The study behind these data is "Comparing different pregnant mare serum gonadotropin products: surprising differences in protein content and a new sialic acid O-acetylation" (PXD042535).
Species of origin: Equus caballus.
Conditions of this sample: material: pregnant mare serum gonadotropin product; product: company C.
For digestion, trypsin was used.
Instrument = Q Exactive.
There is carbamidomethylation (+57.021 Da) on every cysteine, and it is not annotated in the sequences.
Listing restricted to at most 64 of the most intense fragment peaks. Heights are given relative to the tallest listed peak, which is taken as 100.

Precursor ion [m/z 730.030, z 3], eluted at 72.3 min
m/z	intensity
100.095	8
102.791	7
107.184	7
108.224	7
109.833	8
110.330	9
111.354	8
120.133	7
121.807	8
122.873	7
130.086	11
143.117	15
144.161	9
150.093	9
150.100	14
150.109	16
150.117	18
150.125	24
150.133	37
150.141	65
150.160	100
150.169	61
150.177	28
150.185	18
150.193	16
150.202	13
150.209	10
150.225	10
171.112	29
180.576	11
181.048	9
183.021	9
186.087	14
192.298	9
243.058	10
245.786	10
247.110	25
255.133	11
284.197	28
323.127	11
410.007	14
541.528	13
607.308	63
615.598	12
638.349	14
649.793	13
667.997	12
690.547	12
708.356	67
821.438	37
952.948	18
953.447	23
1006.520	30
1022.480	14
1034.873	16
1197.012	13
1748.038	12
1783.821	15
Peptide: AVLPQEEEGSAAGQLTPEFSK
Posterior probability: 90%
Explained intensity: 31%; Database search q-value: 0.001; From protein: Protein AMBP (AMBP, A0A5F5PEG5); Position in protein: 206-226
Ion assignments: 130.086 -> y_1-NH3, 143.117 -> a_2, 171.112 -> b_2, 284.197 -> b_3, 607.308 -> y_5, 638.349 -> b_6, 708.356 -> y_6, 821.438 -> y_7, 952.948 -> y_18^2, 953.447 -> b_9, 1006.520 -> y_9, 1022.480 -> b_10-H2O